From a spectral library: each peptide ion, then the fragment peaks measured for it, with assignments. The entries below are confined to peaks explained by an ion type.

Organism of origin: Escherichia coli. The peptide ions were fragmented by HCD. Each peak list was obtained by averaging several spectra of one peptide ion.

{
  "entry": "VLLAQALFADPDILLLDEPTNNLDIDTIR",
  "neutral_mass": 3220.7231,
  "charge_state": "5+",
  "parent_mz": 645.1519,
  "mass_to_charge": [732.393,617.365,636.337,504.280,596.379,326.171,389.252,244.130,845.475,709.463,1271.663,227.103,1042.587,959.517,1073.559,427.194,439.255,328.115,627.823,245.078,1174.609,334.141,552.343,397.282,627.331,313.152,856.526,261.157,358.162,525.345,326.245],
  "I": [1.000,0.375,0.330,0.324,0.281,0.238,0.235,0.199,0.185,0.172,0.168,0.145,0.129,0.125,0.125,0.109,0.099,0.095,0.094,0.093,0.087,0.084,0.082,0.082,0.077,0.076,0.076,0.074,0.074,0.073,0.060],
  "assignment": ["y6","y5","y11++","y4","b6","internal-PDI","y3","y4-NH3++","y7","b7","y11","internal-EP","b10","y8","y9","internal-PTNN","internal-PDIL","internal-DPD","y11-NH3++","internal-DE","y10","internal-FAD","internal-PDILL","b4","y11-H2O++","internal-PTN","b8","internal-LF","internal-LDE","b5","b3"]
}
Reliability: 99%

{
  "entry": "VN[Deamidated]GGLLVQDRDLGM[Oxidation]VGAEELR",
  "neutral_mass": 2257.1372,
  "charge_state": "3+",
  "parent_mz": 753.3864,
  "mass_to_charge": [852.423,908.966,1080.035,802.888,674.348,1048.034,876.967,820.424,175.119,288.203,1022.533,773.411,681.343,990.523,555.313,215.102,738.858,794.379,229.117,902.430,793.884,417.247,102.055,649.346,101.071,213.159,243.135,185.165,187.108],
  "I": [1.000,0.889,0.848,0.568,0.499,0.480,0.450,0.425,0.360,0.322,0.320,0.214,0.194,0.168,0.167,0.163,0.150,0.145,0.111,0.095,0.095,0.095,0.082,0.079,0.070,0.062,0.061,0.061,0.052],
  "assignment": ["y15++","y16++","y20++","y14++","y6","y20-CH4SO++","y16-CH4SO++","y15-CH4SO++","y1","y2","y19++","y7","y12++","y19-CH4SO++","b6","b2","y13++","y14-NH3++","internal-DL","y8-H2O","y14-H2O++","y3","immonium E","y12-CH4SO++","immonium Q","internal-LV","internal-EL","internal-LV-CO","a2"]
}
Reliability: 99%

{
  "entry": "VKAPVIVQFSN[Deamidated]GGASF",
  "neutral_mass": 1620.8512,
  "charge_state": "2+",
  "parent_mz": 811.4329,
  "mass_to_charge": [253.118,166.086,120.081,537.338,640.255,608.414,707.481,310.212,228.170,1370.739,787.323,299.207,409.281,553.223,381.247,301.113,216.098,835.542,235.107,268.165,1369.744,495.330,341.218,1184.671,101.071],
  "I": [1.000,0.663,0.576,0.411,0.367,0.366,0.312,0.284,0.275,0.221,0.213,0.205,0.189,0.183,0.174,0.166,0.163,0.163,0.162,0.153,0.143,0.135,0.134,0.133,0.129],
  "assignment": ["y2","y1","immonium F","internal-PVIVQ","y7","b6","b7","internal-PVI","b2","b14 isotope","y8","b3","internal-PVIV","y6","internal-APVI","internal-N[Deamidated]GGA","internal-GAS","b8","y2-H2O","internal-APV","b14","b5","internal-IVQ","b11","immonium Q"]
}
Reliability: 99%

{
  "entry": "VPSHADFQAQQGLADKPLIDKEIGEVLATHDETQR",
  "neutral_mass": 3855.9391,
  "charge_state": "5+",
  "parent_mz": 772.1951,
  "mass_to_charge": [883.473,953.453,957.447,882.412,678.334,886.405,785.357,926.164,1081.512,1070.527,826.771,648.297,441.711,734.877,769.000,722.387,754.355,769.194,393.182,541.260,864.463,769.397,477.231,799.398,633.799,533.268,1355.662,768.798,722.050,764.747,605.289,863.447,992.520,585.303,535.768,803.092,607.287,443.707,479.225,575.968],
  "I": [1.000,0.679,0.577,0.555,0.519,0.492,0.410,0.410,0.403,0.392,0.392,0.377,0.357,0.349,0.336,0.333,0.329,0.309,0.297,0.269,0.266,0.263,0.261,0.259,0.232,0.231,0.225,0.215,0.202,0.188,0.184,0.163,0.157,0.156,0.151,0.150,0.149,0.146,0.142,0.128],
  "assignment": ["y24+++","b9","y8","b8","y12++","y7","y6","y25+++","b10","y9","y22+++","y5","b8++","y13++","p-NH3^5 isotope","y19+++ isotope","b7","p-NH3^5 2nd isotope","y6++","b10++","y23+++","p-NH3^5 3rd isotope","b9++","y14++","b12++","y4","y12","p-NH3^5","y19+++","y20+++","b11++","y15++","y27+++","y10++","y9++","y21+++","b6","y7++","y8++","y15+++"]
}
Reliability: 99%